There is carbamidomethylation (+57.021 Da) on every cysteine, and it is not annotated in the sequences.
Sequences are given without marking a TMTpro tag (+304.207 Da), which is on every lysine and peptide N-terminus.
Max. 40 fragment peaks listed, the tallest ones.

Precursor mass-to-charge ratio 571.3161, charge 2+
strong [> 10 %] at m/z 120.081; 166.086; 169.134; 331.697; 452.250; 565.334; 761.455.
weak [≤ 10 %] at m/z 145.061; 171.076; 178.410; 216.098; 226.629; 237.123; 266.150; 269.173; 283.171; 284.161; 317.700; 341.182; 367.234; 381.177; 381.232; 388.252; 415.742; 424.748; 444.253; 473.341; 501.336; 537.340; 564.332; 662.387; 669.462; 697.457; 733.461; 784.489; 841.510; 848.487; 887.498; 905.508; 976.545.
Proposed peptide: M(+15.99)LPVSGAF (0.99)
Formula: C46[13C]7H85N9[15N]2O14S
Theoretical neutral mass: 1140.6174 Da
Intensity explained: 76%
Bond coverage: 7 of 7
Protein match: Malonyl-CoA-acyl carrier protein transacylase, mitochondrial (MCAT, Q8IVS2)
Protein's organism: Homo sapiens
Neutral mass: 1140.618 Da
Order not fixed by the main ion series: none
Peak annotations: imm. F = 120.08, internal-SG = 145.06, y1 = 166.09, internal-SGA = 216.10, y2 = 237.12, internal-PVS-H2O = 266.15, internal-PVS = 284.16, internal-PVSG = 341.18, y4 = 381.18, b1 = 452.25, b2-CH4SO = 501.34, a2 = 537.34, b2 = 565.33, b3 = 662.39, b4-CH4SO = 697.46, a4 = 733.46, b4 = 761.46, b5-CH4SO = 784.49, b6-CH4SO = 841.51, b5 = 848.49, b6-H2O = 887.50, b6 = 905.51, b7 = 976.55

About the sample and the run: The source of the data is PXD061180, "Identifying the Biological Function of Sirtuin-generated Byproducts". This one is from Homo sapiens. Sample details: strain: HCT116; material: cell lysate; extract: soluble fraction after 48-58 °C heat gradient; multiplexed treatments: water control, O-acetyl-ADP-ribose, ADP-ribose, nicotinamide, NAD, AMP (1 mM each). The protease here was trypsin. Fragmentation: HCD; instrument: Orbitrap Fusion Lumos.